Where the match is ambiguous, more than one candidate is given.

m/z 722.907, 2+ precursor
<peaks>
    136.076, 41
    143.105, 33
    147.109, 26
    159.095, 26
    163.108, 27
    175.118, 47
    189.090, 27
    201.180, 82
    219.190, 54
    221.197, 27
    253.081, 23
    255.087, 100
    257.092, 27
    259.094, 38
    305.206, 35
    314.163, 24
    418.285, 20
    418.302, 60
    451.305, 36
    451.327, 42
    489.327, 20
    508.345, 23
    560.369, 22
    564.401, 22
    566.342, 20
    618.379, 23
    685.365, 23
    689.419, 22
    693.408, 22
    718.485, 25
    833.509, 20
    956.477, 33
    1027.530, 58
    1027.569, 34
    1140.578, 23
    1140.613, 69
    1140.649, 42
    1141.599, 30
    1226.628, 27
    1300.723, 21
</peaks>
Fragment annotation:
175.118	y1
685.365	y5
956.477	y8
1027.530	y9
418.302	b1
489.327	b2
560.369	b3
689.419	b4
136.076	Imm-Y
Ranked matches:
#1 (itraq8)-LAAEAYSIFR: 0.99
PTMs: an iTRAQ 8-plex tag on the N-terminus | Theoretical neutral mass: 1443.8029 Da | Cleavages seen: 6 of 9 | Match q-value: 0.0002 | Source protein: alpha-amylase (Ahy_B03g062616, A0A444ZUQ8) | Residues: 478-487 | Protein's organism: Arachis hypogaea | Precursor neutral mass: 1443.799 Da | Order not fixed by the main ion series: Y6-F9

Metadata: Species of origin: Arachis hypogaea. Experimental condition: run type: fraction series; material: shell; extract: high-pH reversed-phase peptide fraction; itraq channels: mixed treatment conditions. Protein cleavage by trypsin. Acquisition was done on TripleTOF 5600.